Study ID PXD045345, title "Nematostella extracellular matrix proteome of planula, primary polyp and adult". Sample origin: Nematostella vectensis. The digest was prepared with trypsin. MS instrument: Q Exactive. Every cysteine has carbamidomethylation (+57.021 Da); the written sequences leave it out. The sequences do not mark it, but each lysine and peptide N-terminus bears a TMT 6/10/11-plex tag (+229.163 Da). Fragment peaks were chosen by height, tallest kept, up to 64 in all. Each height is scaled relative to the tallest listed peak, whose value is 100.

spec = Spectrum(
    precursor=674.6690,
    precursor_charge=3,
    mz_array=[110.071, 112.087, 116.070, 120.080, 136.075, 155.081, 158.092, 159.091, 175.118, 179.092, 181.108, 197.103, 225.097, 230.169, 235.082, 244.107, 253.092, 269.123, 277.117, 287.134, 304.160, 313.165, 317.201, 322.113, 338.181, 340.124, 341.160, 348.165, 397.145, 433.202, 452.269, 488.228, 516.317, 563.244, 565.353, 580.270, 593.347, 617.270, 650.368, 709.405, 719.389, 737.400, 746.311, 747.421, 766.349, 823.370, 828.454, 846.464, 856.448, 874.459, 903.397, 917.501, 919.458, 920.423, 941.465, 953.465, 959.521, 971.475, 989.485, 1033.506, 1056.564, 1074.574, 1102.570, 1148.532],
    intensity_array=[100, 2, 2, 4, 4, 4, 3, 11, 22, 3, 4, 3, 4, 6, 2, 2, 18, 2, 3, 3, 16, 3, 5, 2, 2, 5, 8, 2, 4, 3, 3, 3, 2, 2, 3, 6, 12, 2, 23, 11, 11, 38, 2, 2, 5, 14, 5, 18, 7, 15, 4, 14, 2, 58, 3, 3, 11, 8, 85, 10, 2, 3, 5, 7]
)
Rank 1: SYLGSHDLPGWFEER 0.99
Modifications: only the fixed ones
Monoisotopic mass: 2020.9846 Da
Precursor mass error: +0.3 ppm
Matched intensity: 90%
Backbone bonds with an ion: 13 of 14
Organism: Nematostella vectensis
Order not shown by the fragments: Y2-L3
Fragment annotation:
ion	m/z
y1	175.12
y2	304.16
y3	433.20
y4	580.27
y5	766.35
y6	823.37
y7	920.42
y8	1033.51
y9	1148.53
b1	317.20
b3	593.35
b4	650.37
b5	737.40
b6	874.46
b7	989.49
b8	1102.57
y1-NH3	158.09
y2-NH3	287.13
y4-NH3	563.24
y7-NH3	903.40
b5-H2O	719.39
b6-H2O	856.45
b7-H2O	971.48
a2	452.27
a3	565.35
a5	709.41
a6	846.46
a8	1074.57
PG internal	155.08
SH-CO internal	197.10
SH internal	225.10
GW internal	244.11
HD internal	253.09
FE internal	277.12
SHD-H2O internal	322.11
SHD internal	340.12
PGW internal	341.16
GSHD internal	397.15
PGWF internal	488.23
PGWFE internal	617.27
PGWFEE internal	746.31
immonium H	110.07
immonium R-NH3	112.09
immonium F	120.08
immonium Y	136.08
immonium W	159.09
tag ion	230.17